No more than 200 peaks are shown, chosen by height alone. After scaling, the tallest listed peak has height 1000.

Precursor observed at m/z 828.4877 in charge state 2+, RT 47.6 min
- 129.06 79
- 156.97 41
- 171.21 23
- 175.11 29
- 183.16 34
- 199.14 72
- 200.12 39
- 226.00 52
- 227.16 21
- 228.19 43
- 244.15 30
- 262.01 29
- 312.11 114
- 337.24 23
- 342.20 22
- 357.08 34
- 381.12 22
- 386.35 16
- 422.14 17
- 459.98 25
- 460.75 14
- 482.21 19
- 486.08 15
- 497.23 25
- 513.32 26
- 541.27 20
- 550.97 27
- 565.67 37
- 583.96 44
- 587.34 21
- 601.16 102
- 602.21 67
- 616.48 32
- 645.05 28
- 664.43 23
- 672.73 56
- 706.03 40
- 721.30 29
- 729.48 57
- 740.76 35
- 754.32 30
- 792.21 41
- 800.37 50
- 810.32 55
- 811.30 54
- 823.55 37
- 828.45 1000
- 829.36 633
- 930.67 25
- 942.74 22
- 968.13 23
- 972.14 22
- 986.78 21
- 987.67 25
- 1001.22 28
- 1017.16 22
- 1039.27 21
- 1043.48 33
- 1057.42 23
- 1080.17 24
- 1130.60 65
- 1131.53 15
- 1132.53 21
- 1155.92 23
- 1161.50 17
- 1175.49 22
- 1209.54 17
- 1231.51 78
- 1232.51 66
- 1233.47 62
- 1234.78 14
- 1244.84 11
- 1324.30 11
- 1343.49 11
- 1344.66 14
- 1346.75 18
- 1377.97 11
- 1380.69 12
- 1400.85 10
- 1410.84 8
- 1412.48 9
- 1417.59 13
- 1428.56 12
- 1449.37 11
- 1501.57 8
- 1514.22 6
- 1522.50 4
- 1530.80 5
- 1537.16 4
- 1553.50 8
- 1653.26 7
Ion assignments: y1 175.11, y2 262.01, y5 601.16, y10 1043.48, y11 1130.60, y11^2 565.67, y12 1231.51, y12^2 616.48, y13 1344.66, y13^2 672.73, y14^2 729.48, b2 199.14, b3 312.11, y1-H2O 156.97, a2 171.21, y11 iso1 1131.53, y12 iso1 1232.51
Interpretation: VVLITSGGTKVPLESR
How sure: 0.99
Calculated mass: 1654.9618 Da; Backbone bonds with an ion: 8 of 15; Observed mass: 1654.961 Da; Order taken from the database: G7-V11, P12-E14

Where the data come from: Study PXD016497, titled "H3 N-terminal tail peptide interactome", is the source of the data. Sample origin: Xenopus laevis. Recorded for this sample: material: egg extract; extract: biotinylated H3.3 N-terminal tail peptide pull-down, streptavidin beads. Digestion enzyme: trypsin. Instrument: Orbitrap Fusion, HCD. Low-resolution MS/MS; allow 0.5 m/z on fragment masses.